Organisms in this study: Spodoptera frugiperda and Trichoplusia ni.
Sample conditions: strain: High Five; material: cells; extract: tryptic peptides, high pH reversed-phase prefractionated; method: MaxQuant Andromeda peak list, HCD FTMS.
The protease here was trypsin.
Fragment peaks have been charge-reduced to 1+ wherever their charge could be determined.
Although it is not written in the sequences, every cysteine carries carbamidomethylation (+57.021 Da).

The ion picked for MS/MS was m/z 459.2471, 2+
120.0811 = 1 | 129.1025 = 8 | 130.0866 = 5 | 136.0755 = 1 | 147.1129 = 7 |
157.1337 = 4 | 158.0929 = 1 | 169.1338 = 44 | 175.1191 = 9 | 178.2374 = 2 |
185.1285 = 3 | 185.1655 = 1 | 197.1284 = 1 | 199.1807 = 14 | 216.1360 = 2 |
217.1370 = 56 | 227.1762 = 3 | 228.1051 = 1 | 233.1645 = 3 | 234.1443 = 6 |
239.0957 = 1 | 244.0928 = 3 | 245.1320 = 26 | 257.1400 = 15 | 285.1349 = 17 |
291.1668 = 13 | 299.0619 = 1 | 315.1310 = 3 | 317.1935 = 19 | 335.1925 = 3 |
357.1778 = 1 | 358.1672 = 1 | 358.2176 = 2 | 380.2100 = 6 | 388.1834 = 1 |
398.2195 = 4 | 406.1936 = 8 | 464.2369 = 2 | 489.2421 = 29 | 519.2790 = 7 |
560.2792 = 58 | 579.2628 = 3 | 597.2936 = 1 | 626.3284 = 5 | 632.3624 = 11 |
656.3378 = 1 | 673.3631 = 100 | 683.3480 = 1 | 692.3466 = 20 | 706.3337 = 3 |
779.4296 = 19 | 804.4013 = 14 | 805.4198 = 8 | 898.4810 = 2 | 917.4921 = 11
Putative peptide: LMLAGDAAR (almost certain)
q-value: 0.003
Observed mass: 916.480 Da
Stretches of unproven order: G5-D6
Matched peaks:
120.0811 = 1 <unassigned> | 129.1025 = 8 <unassigned> | 130.0866 = 5 <unassigned> | 136.0755 = 1 <unassigned> | 147.1129 = 7 <unassigned> |
157.1337 = 4 <int LA-28> | 158.0929 = 1 <y(1)-17> | 169.1338 = 44 <unassigned> | 175.1191 = 9 <y(1)> | 178.2374 = 2 <unassigned> |
185.1285 = 3 <int LA> | 185.1655 = 1 <unassigned> | 197.1284 = 1 <unassigned> | 199.1807 = 14 <unassigned> | 216.1360 = 2 <unassigned> |
217.1370 = 56 <a(2)> | 227.1762 = 3 <unassigned> | 228.1051 = 1 <unassigned> | 233.1645 = 3 <unassigned> | 234.1443 = 6 <unassigned> |
239.0957 = 1 <unassigned> | 244.0928 = 3 <int AGD> | 245.1320 = 26 <b(2)> | 257.1400 = 15 <unassigned> | 285.1349 = 17 <unassigned> |
291.1668 = 13 <unassigned> | 299.0619 = 1 <unassigned> | 315.1310 = 3 <int AGDA> | 317.1935 = 19 <y(3)> | 335.1925 = 3 <unassigned> |
357.1778 = 1 <int LAGD> | 358.1672 = 1 <unassigned> | 358.2176 = 2 <b(3)> | 380.2100 = 6 <unassigned> | 388.1834 = 1 <unassigned> |
398.2195 = 4 <unassigned> | 406.1936 = 8 <unassigned> | 464.2369 = 2 <unassigned> | 489.2421 = 29 <y(5)> | 519.2790 = 7 <unassigned> |
560.2792 = 58 <y(6)> | 579.2628 = 3 <unassigned> | 597.2936 = 1 <unassigned> | 626.3284 = 5 <unassigned> | 632.3624 = 11 <unassigned> |
656.3378 = 1 <y(7)-17> | 673.3631 = 100 <y(7)> | 683.3480 = 1 <unassigned> | 692.3466 = 20 <unassigned> | 706.3337 = 3 <unassigned> |
779.4296 = 19 <unassigned> | 804.4013 = 14 <y(8)> | 805.4198 = 8 <unassigned> | 898.4810 = 2 <unassigned> | 917.4921 = 11 <p>